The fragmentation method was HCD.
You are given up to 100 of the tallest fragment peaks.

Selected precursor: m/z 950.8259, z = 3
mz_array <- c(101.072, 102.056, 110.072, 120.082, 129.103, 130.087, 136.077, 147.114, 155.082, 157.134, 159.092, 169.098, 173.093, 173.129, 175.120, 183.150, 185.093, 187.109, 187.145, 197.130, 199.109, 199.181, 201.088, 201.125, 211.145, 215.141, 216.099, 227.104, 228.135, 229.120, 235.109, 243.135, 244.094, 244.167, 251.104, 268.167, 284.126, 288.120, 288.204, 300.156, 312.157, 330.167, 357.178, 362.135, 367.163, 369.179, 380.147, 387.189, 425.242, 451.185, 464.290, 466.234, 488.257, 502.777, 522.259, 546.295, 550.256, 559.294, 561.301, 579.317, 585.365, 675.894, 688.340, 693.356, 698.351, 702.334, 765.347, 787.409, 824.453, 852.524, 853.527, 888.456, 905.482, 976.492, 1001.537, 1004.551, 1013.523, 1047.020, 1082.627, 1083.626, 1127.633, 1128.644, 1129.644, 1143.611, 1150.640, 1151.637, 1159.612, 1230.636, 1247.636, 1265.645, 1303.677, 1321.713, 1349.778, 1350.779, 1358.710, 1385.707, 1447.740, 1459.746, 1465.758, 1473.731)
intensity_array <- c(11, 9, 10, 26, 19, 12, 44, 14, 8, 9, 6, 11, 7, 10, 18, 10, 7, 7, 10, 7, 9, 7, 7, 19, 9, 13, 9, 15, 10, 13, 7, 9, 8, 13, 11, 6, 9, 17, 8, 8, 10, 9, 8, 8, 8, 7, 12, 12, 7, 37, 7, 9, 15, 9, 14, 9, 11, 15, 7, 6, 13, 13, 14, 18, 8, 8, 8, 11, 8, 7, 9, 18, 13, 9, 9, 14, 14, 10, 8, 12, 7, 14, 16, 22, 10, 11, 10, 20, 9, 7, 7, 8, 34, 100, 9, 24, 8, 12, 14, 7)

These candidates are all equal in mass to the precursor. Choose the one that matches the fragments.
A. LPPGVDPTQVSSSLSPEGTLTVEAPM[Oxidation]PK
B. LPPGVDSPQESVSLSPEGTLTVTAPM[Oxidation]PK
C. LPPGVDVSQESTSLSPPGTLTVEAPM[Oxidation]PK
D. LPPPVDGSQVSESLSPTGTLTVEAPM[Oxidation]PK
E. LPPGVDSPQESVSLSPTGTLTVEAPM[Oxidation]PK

A, i.e. LPPGVDPTQVSSSLSPEGTLTVEAPM[Oxidation]PK.

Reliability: confident
Fragment annotation:
- 1385.707: y13
- 129.103: y1-H2O
- 888.456: y8
- 693.356: y13^2
- 288.120: EGT internal
- 559.294: y5
- 488.257: y4
- 1465.758: b15
- 147.114: y1
- 688.340: y6
- 1004.551: b10
- 244.167: y2
- 905.482: b9
- 130.087: y1-NH3
- 101.072: immonium Q
- 787.409: y7
- 1159.612: y11
- 312.157: VDP internal
- 183.150: a2
- 330.167: TVE internal
- 1001.537: y9
- 102.056: immonium E
- 466.234: PPGVD internal
- 1247.636: b13-H2O
- 211.145: b2
- 284.126: PEG internal
- 824.453: y8-CH4SO
- 1447.740: b15-H2O
- 300.156: VEA internal
- 1321.713: y13-CH4SO
- 369.179: PGVD internal
- 464.290: b5
- 561.301: b6-H2O
- 1265.645: b13
- 579.317: b6